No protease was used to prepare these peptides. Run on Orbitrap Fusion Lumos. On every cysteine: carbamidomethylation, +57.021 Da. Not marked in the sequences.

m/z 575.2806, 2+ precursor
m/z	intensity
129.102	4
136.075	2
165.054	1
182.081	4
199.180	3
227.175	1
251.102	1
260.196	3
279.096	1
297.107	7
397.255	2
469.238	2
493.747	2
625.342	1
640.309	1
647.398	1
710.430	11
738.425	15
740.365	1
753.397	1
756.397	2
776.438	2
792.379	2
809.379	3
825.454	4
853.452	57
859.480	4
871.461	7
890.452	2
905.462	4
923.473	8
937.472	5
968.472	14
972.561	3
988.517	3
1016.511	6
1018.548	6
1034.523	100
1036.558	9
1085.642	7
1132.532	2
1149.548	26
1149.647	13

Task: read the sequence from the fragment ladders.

At charge 2+, a precursor m/z of 575.2806 gives a neutral mass of 1148.547 Da.

The y-ion series, read from the C-terminus, with a start of 19.018 (water plus a proton):
y1 182.081: +163.063 = Y
y2 297.107: +115.026 = D
y? 809.379: +512.272 = a gap (residues unknown)
y? 937.472: +128.093 = K
y? 1034.523: +97.051 = P
Last y ion to whole peptide (MH+): 115.03 = D

Series: b; read from: N-terminus; start: a proton (1.007):
b? 740.365: +739.358 = a gap (residues unknown)
b? 853.452: +113.087 = L/I
b? 968.472: +115.020 = D
How far from the last b ion to MH+ minus water? 163.07 = Y

Between the cleavages of b 740.365 and y 809.379, by the precursor mass: 399.18 = a gap (residues unknown)

Reading, N- to C-terminus: DPK[gap 399.18]LDY (unresolved stretches are given as masses). Each L may be isoleucine.

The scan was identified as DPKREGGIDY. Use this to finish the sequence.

REGG weighs 399.187, for the gap of 399.18.
Calculated mass 1148.546 Da; observed 1148.547 Da.

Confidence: very strong, 99%
Annotation:
136.075 Y immonium
182.081 y_1
279.096 y_2-H2O
297.107 y_2
469.238 y_8²⁺
625.342 internal PKREGG
740.365 b_7
809.379 y_7
825.454 a_8
853.452 b_8
937.472 y_8
968.472 b_9
1016.511 y_9-H2O
1034.523 y_9
1149.548 precursor
Likely co-fragmented peptide: ILM(ox)EHIHKL (2+), giving b_2 227.175, y_2 260.196, y_3 397.255, b_5 640.309, y_5 647.398, b_6 753.397, y_6 776.438, b_7 890.452, y_7 923.473, b_8 1018.548, y_8 1036.558